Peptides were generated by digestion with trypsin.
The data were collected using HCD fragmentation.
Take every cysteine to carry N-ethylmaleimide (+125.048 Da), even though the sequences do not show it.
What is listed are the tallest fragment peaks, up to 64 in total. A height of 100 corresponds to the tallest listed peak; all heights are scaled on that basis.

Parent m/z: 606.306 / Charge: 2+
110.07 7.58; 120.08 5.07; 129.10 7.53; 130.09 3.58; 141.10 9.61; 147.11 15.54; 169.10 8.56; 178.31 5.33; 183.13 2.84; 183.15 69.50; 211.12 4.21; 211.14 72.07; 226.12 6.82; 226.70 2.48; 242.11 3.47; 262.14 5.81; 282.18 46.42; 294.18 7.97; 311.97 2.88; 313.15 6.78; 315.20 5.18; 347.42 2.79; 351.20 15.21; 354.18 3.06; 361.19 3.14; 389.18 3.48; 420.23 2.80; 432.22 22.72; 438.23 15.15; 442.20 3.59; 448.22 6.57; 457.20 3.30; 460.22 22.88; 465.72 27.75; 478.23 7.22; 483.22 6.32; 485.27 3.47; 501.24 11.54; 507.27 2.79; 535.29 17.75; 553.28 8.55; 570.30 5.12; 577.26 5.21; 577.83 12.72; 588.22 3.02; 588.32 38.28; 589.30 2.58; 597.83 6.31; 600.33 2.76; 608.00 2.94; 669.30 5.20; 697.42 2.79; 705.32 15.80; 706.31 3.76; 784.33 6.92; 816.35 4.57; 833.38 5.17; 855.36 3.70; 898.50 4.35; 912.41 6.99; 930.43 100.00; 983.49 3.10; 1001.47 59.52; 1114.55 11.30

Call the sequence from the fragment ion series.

Precursor m/z 606.306 at 2+ works out to 1210.597 Da neutral mass.

y ladder as read from the C-terminus, with water plus a proton (19.018) as the base:
y1 147.11: +128.09 = K
y2 262.14: +115.03 = D
y3 448.22: +186.08 = W
y4 577.26: +129.04 = E
y ion 705.32: +128.06 = a gap (could be Q, or A + G, in either order)
y ion 833.38: +128.06 = Q
y ion 930.43: +97.05 = P
y ion 1001.47: +71.04 = A
y ion 1114.55: +113.08 = L/I
Step from the last y ion to MH+: 97.05 = P

Stepping through the b ions from the N-terminus, beginning from a proton (1.007):
b2 211.14: +210.13 = a gap (could be L/I + P, in either order)
b3 282.18: +71.04 = A

That gives PLAPQ<gap 128.06>EWDK; these steps do not settle the rest. Each L may be isoleucine.

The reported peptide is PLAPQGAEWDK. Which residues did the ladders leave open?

128.06 = GA (calculated 128.059)
Peptide mass: 1210.598 Da (calculated).

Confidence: 0.99
Assignments: y1 (147.11), y2 (262.14), y3 (448.22), y4 (577.26), y6 (705.32), y7 (833.38), y8 (930.43), y8²⁺ (465.72), y9 (1001.47), y9²⁺ (501.24), y10 (1114.55), b2 (211.14), b3 (282.18), y1-H2O (129.10), y1-NH3 (130.09), y7-NH3 (816.35), y8-H2O (912.41), a2 (183.15), AP-CO internal (141.10), AP internal (169.10), PQ internal (226.12), APQG internal (354.18), PQGAE internal (483.22), PQGAEW internal (669.30)